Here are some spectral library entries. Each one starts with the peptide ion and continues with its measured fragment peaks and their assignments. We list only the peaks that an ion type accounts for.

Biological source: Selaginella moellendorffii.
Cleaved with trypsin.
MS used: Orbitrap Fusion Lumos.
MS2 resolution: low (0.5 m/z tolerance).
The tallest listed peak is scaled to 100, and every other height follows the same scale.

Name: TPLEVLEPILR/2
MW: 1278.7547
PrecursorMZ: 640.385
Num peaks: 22
312.3 10 b3
441.3 29 b4
498.5 51 y4
499.5 12 y4 isotope
522.5 13 b5-18
540.3 50 b5
541.3 18 b5 isotope
590.1 32 y10^2+
609.5 13 y5-18
625.7 7 a6
627.5 72 y5
628.6 22 y5 isotope
631.6 42 parent-18^2+
740.6 100 y6
741.7 28 y6 isotope
764.6 9 b7-18
782.6 25 b7
783.6 14 b7 isotope
839.7 80 y7
840.8 30 y7 isotope
968.8 44 y8
969.8 17 y8 isotope
Probability: 99%

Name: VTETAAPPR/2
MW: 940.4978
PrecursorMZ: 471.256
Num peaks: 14
330.1 8 b3
369.3 57 y3
421.8 9 y8^2+
431.5 17 b4
440.3 48 y4
441.1 15 y4 isotope
462.0 100 parent-18^2+
502.3 23 b5
511.3 14 y5
555.4 17 b6-18
573.5 29 b6
612.5 16 y6
670.6 8 b7
741.6 13 y7
Probability: 99%

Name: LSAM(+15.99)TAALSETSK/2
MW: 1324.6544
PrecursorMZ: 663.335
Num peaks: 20
464.4 8 y4
502.3 6 b5-18
551.4 22 y5
552.4 7 y5 isotope
554.6 22 y11-18^2+
563.6 24 y11^2+
573.5 10 b6-18
591.5 7 b6
607.0 7 y12^2+
654.5 100 parent-18^2+
735.5 39 y7
736.5 10 y7 isotope
757.5 9 b8-18
775.6 9 b8
806.6 17 y8
807.6 8 y8 isotope
907.6 33 y9
908.6 14 y9 isotope
1054.7 8 y10
1125.8 8 y11
Probability: 99%

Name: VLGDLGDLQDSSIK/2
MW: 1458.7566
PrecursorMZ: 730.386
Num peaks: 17
385.3 9 b4
498.5 10 b5
549.4 10 y5
624.5 22 y12^2+
670.5 13 b7
677.6 23 y6
680.9 19 y13^2+
790.6 24 y7
905.7 28 y8
911.6 12 b9
962.7 100 y9
963.7 40 y9 isotope
1026.8 11 b10
1075.9 31 y10
1247.9 58 y12
1248.9 21 y12 isotope
1314.0 11 b13
Probability: 99%

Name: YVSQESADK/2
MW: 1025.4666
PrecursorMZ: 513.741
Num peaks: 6
235.2 17 a2
263.1 11 b2
478.6 13 b4
504.8 60 parent-18^2+
607.7 8 b5
764.5 100 y7
Probability: 90%